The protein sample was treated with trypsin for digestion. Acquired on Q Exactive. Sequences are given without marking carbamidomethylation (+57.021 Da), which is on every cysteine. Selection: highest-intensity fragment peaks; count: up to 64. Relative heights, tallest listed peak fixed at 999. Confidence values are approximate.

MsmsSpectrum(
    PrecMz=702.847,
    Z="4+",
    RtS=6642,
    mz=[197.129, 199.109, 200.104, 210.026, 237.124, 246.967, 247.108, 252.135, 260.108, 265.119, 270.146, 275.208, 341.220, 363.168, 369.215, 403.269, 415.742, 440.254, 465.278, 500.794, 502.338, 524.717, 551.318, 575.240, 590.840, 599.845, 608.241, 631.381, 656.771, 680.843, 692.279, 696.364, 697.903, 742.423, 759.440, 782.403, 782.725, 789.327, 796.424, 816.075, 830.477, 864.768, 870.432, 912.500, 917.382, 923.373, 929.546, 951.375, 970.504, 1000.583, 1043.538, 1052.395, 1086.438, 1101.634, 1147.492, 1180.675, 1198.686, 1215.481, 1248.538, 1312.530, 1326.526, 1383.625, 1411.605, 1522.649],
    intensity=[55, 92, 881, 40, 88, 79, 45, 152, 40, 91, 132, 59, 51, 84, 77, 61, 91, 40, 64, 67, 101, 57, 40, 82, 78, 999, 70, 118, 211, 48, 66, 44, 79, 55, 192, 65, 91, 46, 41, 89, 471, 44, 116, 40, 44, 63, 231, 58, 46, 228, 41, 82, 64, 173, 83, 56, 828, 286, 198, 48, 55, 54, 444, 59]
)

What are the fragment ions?
197.129: int(PV)
199.109: int(PT)
200.104: b2
237.124: int(YT-28)
247.108: int(YT-18)
252.135: int(PTA-18)
260.108: int(MQ)
265.119: int(YT)
270.146: int(PTA)
275.208: y2
363.168: b3
369.215: int(VPTA)
403.269: y3
415.742: y7(2+)
440.254: int(PTAVA)
465.278: y8(2+)
500.794: y9(2+)
502.338: y4
551.318: y10(2+)
590.840: y11-18(2+)
599.845: y11(2+)
631.381: y5
697.903: y13(2+)
759.440: y6
816.075: y21(3+)
830.477: y7
870.432: y22(3+)
929.546: y8
1000.583: y9
1043.538: y18(2+)
1101.634: y10
1180.675: y11-18
1198.686: y11

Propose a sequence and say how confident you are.
AQYTMQFDHYEPVPTAVAQEVQKK
Estimated confidence: 99%

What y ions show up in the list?
y2, y3, y4, y5, y6, y7, y8, y9, y10, y11, y13, y18, y21 and y22.